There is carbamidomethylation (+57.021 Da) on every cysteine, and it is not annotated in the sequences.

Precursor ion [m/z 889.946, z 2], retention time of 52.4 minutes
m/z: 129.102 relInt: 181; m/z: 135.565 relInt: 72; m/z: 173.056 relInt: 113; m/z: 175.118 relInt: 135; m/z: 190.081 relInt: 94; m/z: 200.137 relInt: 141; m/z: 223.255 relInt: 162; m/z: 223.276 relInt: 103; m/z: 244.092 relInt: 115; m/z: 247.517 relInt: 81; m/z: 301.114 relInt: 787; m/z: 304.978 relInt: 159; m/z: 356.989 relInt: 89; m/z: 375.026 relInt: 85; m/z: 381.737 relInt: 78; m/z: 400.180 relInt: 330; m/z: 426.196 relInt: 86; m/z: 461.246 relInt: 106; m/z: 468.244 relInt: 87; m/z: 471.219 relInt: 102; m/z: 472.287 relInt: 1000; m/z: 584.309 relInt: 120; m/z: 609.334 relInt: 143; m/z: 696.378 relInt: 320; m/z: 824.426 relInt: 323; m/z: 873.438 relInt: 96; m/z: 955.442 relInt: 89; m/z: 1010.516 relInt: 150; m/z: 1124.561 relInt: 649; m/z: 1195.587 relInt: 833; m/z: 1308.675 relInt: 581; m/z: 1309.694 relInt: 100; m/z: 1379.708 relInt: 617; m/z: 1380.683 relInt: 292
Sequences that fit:
1. GDQVALANWQSHPSLR | near certain
Elemental formula: C77H119N25O24; Matched intensity: 73%; Bond coverage: 11 of 15; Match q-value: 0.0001; Source protein: Translation initiation factor eIF2B subunit delta (Eif2b4, Q61749); Position in protein: 469-484; Neutral mass: 1777.877 Da
Explained peaks: y1 = 175.118, y4 = 472.287, y6 = 696.378, y7 = 824.426, y8 = 1010.516, y9 = 1124.561, y10 = 1195.587, y11 = 1308.675, y12 = 1379.708, b2 = 173.056, b3 = 301.114, b4 = 400.180, b5 = 471.219, b6 = 584.309, int. DQ = 244.092

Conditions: The material is from Mus musculus. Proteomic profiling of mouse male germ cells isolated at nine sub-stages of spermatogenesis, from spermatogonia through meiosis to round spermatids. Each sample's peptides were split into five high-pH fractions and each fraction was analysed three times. Experimental condition: material: male germ cells; fraction: fraction 3. Proteins were digested with trypsin. Acquisition: HCD on Q Exactive HF.